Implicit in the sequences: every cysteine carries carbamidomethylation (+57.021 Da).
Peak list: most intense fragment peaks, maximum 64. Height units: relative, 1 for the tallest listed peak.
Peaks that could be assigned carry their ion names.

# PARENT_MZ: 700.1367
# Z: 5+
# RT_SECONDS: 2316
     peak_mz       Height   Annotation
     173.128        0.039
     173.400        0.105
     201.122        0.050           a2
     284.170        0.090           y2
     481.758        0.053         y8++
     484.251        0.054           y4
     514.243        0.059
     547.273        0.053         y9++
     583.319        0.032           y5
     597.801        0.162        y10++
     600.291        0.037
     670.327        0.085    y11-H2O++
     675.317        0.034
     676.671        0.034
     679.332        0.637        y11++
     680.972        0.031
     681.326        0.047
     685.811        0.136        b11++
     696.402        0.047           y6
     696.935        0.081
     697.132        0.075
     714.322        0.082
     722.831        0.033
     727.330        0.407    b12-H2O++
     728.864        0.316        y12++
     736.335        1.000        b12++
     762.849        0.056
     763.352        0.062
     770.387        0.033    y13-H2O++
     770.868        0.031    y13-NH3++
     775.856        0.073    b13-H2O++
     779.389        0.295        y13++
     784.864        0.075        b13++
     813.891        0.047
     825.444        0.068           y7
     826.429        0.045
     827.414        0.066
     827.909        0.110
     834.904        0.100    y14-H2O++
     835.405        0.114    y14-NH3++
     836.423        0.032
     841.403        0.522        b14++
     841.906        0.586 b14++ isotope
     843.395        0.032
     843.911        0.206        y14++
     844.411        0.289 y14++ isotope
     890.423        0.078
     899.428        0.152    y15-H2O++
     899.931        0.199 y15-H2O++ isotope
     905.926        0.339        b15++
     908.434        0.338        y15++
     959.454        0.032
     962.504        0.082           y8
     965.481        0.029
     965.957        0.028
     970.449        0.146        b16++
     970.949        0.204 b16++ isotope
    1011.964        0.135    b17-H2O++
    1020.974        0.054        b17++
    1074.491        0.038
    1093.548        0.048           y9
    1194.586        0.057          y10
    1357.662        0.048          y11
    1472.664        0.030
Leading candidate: DLIYCHRPDAETPIEETVYTMHELVAEHK [confident, 99%]
Chemical formula: C153H234N40O50S2
Calculated monoisotopic mass: 3495.6439 Da
Share of listed intensity explained: 84%
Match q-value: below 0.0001
Neutral mass: 3495.647 Da
Order not shown by the fragments: D1-E11, A26-E27, H28-K29

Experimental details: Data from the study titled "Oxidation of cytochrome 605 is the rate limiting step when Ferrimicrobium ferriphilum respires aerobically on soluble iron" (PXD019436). Biological source: Ferrimicrobium acidiphilum DSM 19497. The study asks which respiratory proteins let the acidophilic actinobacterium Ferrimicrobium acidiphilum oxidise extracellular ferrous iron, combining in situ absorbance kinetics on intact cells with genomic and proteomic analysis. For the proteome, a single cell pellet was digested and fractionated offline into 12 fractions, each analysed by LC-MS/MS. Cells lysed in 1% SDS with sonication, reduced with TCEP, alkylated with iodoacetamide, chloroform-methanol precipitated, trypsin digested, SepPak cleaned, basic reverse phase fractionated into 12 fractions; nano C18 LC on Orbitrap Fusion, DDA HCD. The digest was prepared with trypsin. How were the spectra acquired? On Orbitrap Fusion, using HCD.